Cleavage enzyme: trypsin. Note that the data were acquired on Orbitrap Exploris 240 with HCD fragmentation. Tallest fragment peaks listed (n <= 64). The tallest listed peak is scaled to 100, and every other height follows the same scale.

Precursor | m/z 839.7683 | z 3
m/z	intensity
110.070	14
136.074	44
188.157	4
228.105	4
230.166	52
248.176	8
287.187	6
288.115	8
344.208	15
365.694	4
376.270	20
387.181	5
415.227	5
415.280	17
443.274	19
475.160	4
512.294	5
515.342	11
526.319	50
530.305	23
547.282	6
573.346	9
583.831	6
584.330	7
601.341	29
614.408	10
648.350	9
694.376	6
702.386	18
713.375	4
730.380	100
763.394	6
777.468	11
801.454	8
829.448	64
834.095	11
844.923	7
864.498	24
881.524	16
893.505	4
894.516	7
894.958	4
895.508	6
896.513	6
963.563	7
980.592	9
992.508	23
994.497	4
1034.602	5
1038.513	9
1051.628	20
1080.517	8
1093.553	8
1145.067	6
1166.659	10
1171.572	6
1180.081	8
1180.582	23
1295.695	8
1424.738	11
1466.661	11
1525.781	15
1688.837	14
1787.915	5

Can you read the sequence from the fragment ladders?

The precursor at m/z 839.7683, charge 3+, has a neutral mass of 2516.283 Da.

y series | from C-terminus | start H2O + H+ (19.018):
y1 376.270: +357.252 = K(+229.16)
y ion 881.524: +505.254 = a stretch that the mass alone does not identify
y ion 980.592: +99.068 = V
y ion 1051.628: +71.036 = A
y ion 1166.659: +115.031 = D
y ion 1295.695: +129.036 = E
y ion 1424.738: +129.043 = E
y ion 1525.781: +101.043 = T
y ion 1688.837: +163.056 = Y
y ion 1787.915: +99.078 = V
From the last y ion to the intact peptide (MH+): 729.38 = a stretch that the mass alone does not identify

b ladder from the N-terminus, baseline proton = 1.007:
b1 287.187: +286.180 = G with the terminal +229.16
b2 344.208: +57.021 = G
b3 443.274: +99.066 = V
b4 530.305: +87.031 = S
b5 601.341: +71.036 = A
b6 730.380: +129.039 = E
b7 829.448: +99.068 = V
b8 992.508: +163.060 = Y
b9 1093.553: +101.045 = T
b ion 1466.661: +373.108 = a stretch that the mass alone does not identify

So far the sequence reads [TMT6plex]-GGVSAEVYTEEDAV[gap 505.254]K[TMT6plex], with masses in place of the unread parts.

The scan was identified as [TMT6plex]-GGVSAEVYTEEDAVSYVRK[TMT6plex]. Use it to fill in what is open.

Gap 505.254 -> SYVR (505.265)
The whole peptide comes to 2516.316 Da, against 2516.283 measured.

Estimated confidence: 0.99
Ion assignments:
ion	m/z
y1 +K[TMT6plex]	376.270
y5	881.524
y6 +V	980.592
y7 +A	1051.628
y7 2+	526.319
y8 +D	1166.659
y8 2+	583.831
y9 +E	1295.695
y9 2+	648.350
y10 +E	1424.738
y11 +T	1525.781
y11 2+	763.394
y12 +Y	1688.837
y12 2+	844.923
y13 +V	1787.915
y15 2+ +AE	994.497
b1 +[TMT6plex]-G	287.187
b2 +G	344.208
b3 +V	443.274
b4 +S	530.305
b5 +A	601.341
b6 +E	730.380
b7 +V	829.448
b8 +Y	992.508
b9 +T	1093.553
b12 +EED	1466.661
y2-NH3	515.342
y3-NH3	614.408
y4-NH3	777.468
y5-NH3	864.498
y6-NH3	963.563
y7-NH3	1034.602
b4-H2O	512.294
a3	415.280
a5	573.346
a6	702.386
a7	801.454
precursor-NH3 3+	834.095
internal-SAE	288.115
internal-VSAE	387.181
internal-TEED	475.160
imm(Y)	136.074
tag ion	230.166
y8 2+ isotope	584.330